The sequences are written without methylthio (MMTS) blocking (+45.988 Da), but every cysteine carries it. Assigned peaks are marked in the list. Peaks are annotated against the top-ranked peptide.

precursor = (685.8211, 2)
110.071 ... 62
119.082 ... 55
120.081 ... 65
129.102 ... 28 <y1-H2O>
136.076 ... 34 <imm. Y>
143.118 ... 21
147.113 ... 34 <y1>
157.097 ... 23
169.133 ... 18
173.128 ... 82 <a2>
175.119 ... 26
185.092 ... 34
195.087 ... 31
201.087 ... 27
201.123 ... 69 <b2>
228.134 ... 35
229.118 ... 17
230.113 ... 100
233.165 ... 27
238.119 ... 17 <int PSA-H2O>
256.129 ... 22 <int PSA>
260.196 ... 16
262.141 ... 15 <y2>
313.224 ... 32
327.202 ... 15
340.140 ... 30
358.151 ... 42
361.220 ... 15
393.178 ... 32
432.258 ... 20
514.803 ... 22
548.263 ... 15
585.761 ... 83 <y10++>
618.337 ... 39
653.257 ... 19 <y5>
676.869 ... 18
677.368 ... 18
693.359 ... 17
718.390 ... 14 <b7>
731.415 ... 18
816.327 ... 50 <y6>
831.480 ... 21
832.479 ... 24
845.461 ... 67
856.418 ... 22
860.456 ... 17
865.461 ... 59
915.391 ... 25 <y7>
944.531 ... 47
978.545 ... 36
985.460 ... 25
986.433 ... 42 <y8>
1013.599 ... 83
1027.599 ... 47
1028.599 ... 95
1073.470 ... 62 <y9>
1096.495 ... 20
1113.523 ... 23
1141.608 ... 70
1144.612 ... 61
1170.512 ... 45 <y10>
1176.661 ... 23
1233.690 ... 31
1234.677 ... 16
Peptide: SLPSAVYCIEDK
Probability: 99%
Formula: C59H95N13O20S2
Matched intensity: 28%
Backbone bonds with an ion: 8 of 11
Source protein: U4/U6.U5 tri-snRNP-associated protein 1 (Sart1, Q5XIW8)
Observed mass: 1369.628 Da
Order taken from the database: S1-L2, C8-E10
Further peaks fit a co-eluting peptide: TQYIFNNMVLK (2+, m/z 685.86): 230.113 = b2 | 260.196 = y2 | 393.178 = b3 | 865.461 = y7 | 978.545 = y8 | 1141.608 = y9

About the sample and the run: Origin (species): Rattus norvegicus. The sample was digested using trypsin. Spectra from Orbitrap Exploris 480, fragmentation method HCD.